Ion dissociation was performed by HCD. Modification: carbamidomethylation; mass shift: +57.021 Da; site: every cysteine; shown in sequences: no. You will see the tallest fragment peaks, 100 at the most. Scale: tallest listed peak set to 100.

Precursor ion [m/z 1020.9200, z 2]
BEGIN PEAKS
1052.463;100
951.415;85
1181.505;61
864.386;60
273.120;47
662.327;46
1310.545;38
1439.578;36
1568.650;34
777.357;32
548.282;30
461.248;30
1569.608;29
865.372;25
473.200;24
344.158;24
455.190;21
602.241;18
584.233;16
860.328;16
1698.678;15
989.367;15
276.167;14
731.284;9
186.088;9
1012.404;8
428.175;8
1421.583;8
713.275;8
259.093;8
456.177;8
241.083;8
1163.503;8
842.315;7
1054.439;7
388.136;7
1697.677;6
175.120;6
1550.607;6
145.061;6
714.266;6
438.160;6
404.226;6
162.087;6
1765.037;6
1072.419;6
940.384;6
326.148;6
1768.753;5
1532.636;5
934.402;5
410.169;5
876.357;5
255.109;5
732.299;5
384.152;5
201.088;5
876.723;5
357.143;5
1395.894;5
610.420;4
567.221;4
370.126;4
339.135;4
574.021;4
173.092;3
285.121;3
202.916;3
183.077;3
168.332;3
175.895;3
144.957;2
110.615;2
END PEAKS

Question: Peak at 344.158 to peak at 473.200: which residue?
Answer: With a residue mass of 129.043, glutamate (E) matches the gap of 129.042.

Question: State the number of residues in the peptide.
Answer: Residues: 19.

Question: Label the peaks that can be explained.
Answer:
| m/z | ion |
|---|---|
| 1052.463 | y10 |
| 951.415 | y9 |
| 1181.505 | y11 |
| 864.386 | y8 |
| 273.120 | b3 |
| 662.327 | y6 |
| 1310.545 | y12 |
| 1439.578 | y13 |
| 1568.650 | y14 |
| 777.357 | y7 |
| 548.282 | y5 |
| 461.248 | y4 |
| 473.200 | b5 |
| 344.158 | b4 |
| 455.190 | b5-H2O |
| 602.241 | b6 |
| 584.233 | b6-H2O |
| 860.328 | b8 |
| 989.367 | b9 |
| 276.167 | y2 |
| 731.284 | b7 |
| 186.088 | internal GQ |
| 1012.404 | precursor-NH3++ |
| 1421.583 | y13-H2O |
| 713.275 | b7-H2O |
| 259.093 | internal EE |
| 456.177 | b5-NH3 |
| 241.083 | internal EE-H2O |
| 1163.503 | y11-H2O |
| 842.315 | b8-H2O |
| 388.136 | internal EEE |
| 1697.677 | y15 |
| 175.120 | y1 |
| 1550.607 | y14-H2O |
| 145.061 | b2 |
| 714.266 | b7-NH3 |
| 404.226 | y3 |
| 1072.419 | b10-H2O |
| 940.384 | y17-NH3++ |
| 326.148 | b4-H2O |
| 876.357 | y16-NH3++ |
| 255.109 | b3-H2O |
| 201.088 | internal AE |
| 370.126 | internal EEE-H2O |
| 173.092 | internal AE-CO |
| 183.077 | internal AE-H2O |

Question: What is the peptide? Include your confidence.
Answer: SGQAEEEEETSSDNSGQTR, probability 99%

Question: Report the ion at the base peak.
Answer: The annotation at m/z 1052.463 is y10, which stands for the last 10 residues (TSSDNSGQTR), charge 1+.

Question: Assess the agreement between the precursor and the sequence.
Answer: Calculated m/z 1020.9149 implies an error of +5.0 ppm.